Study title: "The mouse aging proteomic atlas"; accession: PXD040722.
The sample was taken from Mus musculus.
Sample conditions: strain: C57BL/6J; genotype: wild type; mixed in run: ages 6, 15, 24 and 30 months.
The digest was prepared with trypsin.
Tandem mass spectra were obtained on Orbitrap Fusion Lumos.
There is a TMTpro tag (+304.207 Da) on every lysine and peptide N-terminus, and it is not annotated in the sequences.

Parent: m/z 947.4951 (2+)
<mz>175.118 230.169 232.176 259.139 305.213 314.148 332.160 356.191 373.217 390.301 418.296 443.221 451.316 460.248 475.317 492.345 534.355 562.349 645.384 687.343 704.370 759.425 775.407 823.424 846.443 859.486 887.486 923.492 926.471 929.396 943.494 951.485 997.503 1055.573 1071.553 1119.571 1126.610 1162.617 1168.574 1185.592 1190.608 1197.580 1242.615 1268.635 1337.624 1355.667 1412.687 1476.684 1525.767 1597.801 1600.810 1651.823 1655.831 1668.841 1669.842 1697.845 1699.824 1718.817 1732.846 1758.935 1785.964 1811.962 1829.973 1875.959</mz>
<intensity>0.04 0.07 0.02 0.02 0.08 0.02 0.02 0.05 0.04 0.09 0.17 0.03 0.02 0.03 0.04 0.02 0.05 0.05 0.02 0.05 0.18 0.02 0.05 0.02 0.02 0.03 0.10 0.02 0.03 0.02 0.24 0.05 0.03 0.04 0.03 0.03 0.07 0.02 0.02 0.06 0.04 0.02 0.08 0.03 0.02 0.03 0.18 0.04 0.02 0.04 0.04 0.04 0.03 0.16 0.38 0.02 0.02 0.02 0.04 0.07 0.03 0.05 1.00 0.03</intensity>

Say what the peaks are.
175.118 (y1) | 373.217 (y3) | 460.248 (y4) | 704.370 (y6) | 775.407 (y7) | 846.443 (y8) | 943.494 (y9) | 1071.553 (y10) | 1185.592 (y11) | 1476.684 (y14) | 418.296 (b1) | 475.317 (b2) | 562.349 (b3) | 823.424 (b5) | 951.485 (b6) | 1119.571 (b8) | 1190.608 (b9) | 259.139 (y2-NH3) | 356.191 (y3-NH3) | 443.221 (y4-NH3) | 687.343 (y6-NH3) | 926.471 (y9-NH3) | 1168.574 (y11-NH3) | 1268.635 (y12-CH4SO) | 1355.667 (y13-CH4SO) | 1412.687 (y14-CH4SO) | 645.384 (b4-CH4SO) | 759.425 (b5-CH4SO) | 887.486 (b6-CH4SO) | 1055.573 (b8-CH4SO) | 1126.610 (b9-CH4SO) | 1600.810 (b13-H2O) | 390.301 (a1) | 534.355 (a3) | 923.492 (a6) | 1162.617 (a9) | 314.148 (internal PFS-H2O) | 332.160 (internal PFS) | 305.213 (intact tag)

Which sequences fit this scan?
1) LGSM(+15.99)NQPAAPFSPTR, secure

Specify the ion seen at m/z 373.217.
m/z 373.217 is identified as y3, representing the last 3 residues (PTR), charge 1+.

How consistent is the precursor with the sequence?
Error in ppm: +0.9 (calculated m/z 947.4942).

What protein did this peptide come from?
Synaptopodin-2 (Synpo2, Q91YE8), residues 585 to 599.